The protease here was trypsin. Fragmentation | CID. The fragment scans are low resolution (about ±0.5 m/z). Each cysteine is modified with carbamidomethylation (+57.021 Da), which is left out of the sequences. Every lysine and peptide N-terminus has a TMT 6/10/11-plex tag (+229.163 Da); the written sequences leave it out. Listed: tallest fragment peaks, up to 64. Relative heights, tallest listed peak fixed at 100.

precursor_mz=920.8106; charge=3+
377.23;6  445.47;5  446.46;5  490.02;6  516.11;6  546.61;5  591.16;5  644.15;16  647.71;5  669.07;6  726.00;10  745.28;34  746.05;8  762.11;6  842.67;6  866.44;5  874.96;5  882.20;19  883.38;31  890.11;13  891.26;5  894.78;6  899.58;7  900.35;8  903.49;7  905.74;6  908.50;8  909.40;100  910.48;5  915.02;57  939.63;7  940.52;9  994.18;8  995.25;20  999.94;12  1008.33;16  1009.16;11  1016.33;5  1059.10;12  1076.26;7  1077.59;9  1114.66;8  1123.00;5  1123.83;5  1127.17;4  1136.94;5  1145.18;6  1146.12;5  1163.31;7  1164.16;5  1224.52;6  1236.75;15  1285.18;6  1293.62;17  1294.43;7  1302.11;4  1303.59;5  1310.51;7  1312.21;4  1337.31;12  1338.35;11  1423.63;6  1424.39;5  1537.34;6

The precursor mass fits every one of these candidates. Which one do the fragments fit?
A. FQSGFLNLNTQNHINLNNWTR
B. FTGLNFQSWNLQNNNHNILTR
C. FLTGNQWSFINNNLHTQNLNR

C (FLTGNQWSFINNNLHTQNLNR).

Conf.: secure
Marked peaks: b2 490.02, y4 516.11, b3 591.16, y5 644.15, y11(2+) 669.07, y12(2+) 726.00, y6 745.28, b5 762.11, y14(2+) 842.67, y7 882.20, b13(2+) 883.38, b6 890.11, b6 isotope 891.26, precursor-H2O(3+) 915.02, y8 995.25, y16(2+) 999.94, b15(2+) 1008.33, b16(2+) 1059.10, b17(2+) 1123.00, b8 1163.31, b8 isotope 1164.16, b19(2+) 1236.75, b20(2+) 1293.62, b9 1310.51, y11 1337.31, y11 isotope 1338.35, b10 1423.63